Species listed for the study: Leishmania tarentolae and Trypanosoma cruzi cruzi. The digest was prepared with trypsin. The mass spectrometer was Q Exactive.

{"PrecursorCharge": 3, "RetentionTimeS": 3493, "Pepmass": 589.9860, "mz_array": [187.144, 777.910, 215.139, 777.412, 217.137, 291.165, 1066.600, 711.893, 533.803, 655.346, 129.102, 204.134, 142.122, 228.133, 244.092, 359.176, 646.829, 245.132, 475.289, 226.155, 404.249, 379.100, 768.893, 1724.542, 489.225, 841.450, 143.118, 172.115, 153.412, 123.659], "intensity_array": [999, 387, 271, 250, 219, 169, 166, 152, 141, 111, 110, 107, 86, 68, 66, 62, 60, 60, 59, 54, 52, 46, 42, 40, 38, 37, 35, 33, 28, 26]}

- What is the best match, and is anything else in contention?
  TIMINEPKTHQALSGK (0.99)

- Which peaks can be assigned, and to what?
  187.144 a2, 777.910 y14 2+ isotope, 215.139 b2, 777.412 y14 2+, 217.137 int(IM-CO), 291.165 y3, 1066.600 y10, 711.893 y13 2+, 533.803 y10 2+, 655.346 y12 2+, 129.102 y1-H2O, 204.134 y2, 228.133 int(IN), 244.092 int(NE), 359.176 int(MIN), 646.829 y12-NH3 2+, 245.132 int(IM), 475.289 y5, 226.155 int(PK), 404.249 y4, 768.893 y14-NH3 2+, 841.450 y8

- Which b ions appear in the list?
  b2.

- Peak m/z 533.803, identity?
  The ion observed at m/z 533.803 is y10 2+. It represents the last 10 residues (PKTHQALSGK), charge 2+.

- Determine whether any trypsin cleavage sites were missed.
  1 left uncut: after K8.